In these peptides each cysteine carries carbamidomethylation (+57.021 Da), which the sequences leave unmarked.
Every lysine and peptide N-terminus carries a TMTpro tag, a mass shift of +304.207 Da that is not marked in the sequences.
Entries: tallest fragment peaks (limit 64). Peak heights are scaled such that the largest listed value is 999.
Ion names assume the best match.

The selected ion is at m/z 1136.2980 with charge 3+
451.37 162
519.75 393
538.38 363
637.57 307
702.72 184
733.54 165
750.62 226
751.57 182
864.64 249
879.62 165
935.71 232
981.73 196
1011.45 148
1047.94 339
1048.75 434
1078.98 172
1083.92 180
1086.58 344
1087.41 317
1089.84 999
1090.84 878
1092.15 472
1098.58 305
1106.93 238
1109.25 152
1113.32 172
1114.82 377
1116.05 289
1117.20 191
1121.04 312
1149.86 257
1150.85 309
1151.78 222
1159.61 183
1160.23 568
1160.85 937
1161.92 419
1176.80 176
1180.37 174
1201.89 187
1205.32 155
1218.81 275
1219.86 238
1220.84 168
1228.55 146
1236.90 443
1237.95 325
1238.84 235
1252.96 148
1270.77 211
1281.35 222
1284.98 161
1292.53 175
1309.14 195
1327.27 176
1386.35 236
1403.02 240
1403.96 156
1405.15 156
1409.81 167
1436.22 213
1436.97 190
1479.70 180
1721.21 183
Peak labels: {"y(1) +K": 451.37, "y(2) +S": 538.38, "y(3) +V": 637.57, "y(4) +I": 750.62, "y(5) +E": 879.62, "y(7) +PL": 1089.84, "y(8) +A": 1160.85, "y(10) +NQ": 1403.02, "y(17)^2+": 1086.58, "y(19)^2+ +TS": 1180.37, "b(4)": 733.54, "b(5) +M": 864.64, "b(6) +A": 935.71, "b(7) +L": 1048.75, "b(8) +T": 1149.86, "b(19)^2+": 1159.61, "b(9)-H2O": 1218.81, "b(19)-H2O^2+": 1150.85, "b(9) or y(20)^2+": 1236.90, "y(7) iso1": 1090.84, "y(8) iso1": 1161.92, "b(9)-H2O iso1": 1219.86, "y(10) iso1": 1403.96}
Candidate sequences:
- TLVDMALTSPLQDDSINQAPLEIVSK 99%
Modified residues: only the fixed ones; Mass error: +4.7 ppm; Share of listed intensity explained: 46%; Bond coverage: 14 of 25; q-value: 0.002; From protein: C-Maf-inducing protein (CMIP, Q8IY22); Position in protein: 184-209; Residues whose order the peaks leave open: T1-D4, P10-I16, N17-Q18, P20-L21

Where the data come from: Organism: Homo sapiens. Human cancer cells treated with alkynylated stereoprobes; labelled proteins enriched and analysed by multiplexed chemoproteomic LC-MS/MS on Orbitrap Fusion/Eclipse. The proteins were cleaved with trypsin. Fragmentation type: CID. Fragment masses are of low resolution, good to about 0.5 m/z.